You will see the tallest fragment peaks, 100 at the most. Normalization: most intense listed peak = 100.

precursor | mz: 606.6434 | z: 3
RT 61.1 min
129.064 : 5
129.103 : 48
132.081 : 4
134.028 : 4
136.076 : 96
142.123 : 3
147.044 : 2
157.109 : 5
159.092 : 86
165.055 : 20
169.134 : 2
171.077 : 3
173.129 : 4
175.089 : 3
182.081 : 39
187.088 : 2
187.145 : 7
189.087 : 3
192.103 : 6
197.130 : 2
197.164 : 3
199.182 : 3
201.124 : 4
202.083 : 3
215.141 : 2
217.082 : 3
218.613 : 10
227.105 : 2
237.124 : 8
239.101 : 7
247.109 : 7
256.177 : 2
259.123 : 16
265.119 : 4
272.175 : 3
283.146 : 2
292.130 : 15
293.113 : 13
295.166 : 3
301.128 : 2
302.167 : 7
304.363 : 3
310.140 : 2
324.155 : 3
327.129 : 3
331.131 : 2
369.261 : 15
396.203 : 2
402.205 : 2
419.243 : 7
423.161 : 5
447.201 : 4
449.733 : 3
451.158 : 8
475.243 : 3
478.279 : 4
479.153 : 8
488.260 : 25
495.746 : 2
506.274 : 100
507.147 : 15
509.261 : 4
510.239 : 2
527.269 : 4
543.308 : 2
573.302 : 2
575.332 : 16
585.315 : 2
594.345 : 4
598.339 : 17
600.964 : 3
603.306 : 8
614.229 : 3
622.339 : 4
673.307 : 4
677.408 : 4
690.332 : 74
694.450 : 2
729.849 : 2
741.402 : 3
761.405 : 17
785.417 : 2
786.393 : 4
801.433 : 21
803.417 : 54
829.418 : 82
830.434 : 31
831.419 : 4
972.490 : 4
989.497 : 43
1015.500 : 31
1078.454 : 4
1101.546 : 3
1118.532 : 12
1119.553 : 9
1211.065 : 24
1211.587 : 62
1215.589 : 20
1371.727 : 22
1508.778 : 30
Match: RVYSPPEWISRHQY
Confidence: 99%
Alternative assignments: none
Molecular formula: C84H120N24O22
Calculated monoisotopic mass: 1816.9009 Da
Intensity explained: 62%
Cleavages seen: 13 of 13
Measured neutral mass: 1816.908 Da
Peak annotations:
- 182.081: y1
- 310.140: y2
- 447.201: y3
- 603.306: y4
- 690.332: y5
- 803.417: y6
- 402.205: y6 2+
- 989.497: y7
- 1118.532: y8
- 1215.589: y9
- 831.419: y13 2+
- 256.177: b2
- 419.243: b3
- 506.274: b4
- 302.167: b5 2+
- 829.418: b7
- 1015.500: b8
- 1371.727: b11
- 1508.778: b12
- 292.130: y2-H2O
- 293.113: y2-NH3
- 673.307: y5-NH3
- 785.417: y6-H2O
- 786.393: y6-NH3
- 488.260: b4-H2O
- 585.315: b5-H2O
- 478.279: a4
- 600.964: precursor-NH3 3+
- 173.129: internal-IS-CO
- 201.124: internal-IS
- 227.105: internal-PE
- 324.155: internal-PPE
- 509.261: internal-SRHQ
- 510.239: internal-PPEW
- 543.308: internal-WISR
- 136.076: immonium Y
- 159.092: immonium W

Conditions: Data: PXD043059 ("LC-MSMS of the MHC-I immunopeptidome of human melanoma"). The origin of the sample is Homo sapiens. Conditions of this sample: extract: MHC class I immunoprecipitated peptides. No enzymatic digestion preceded the measurement of these peptides. MS instrument: orbitrap.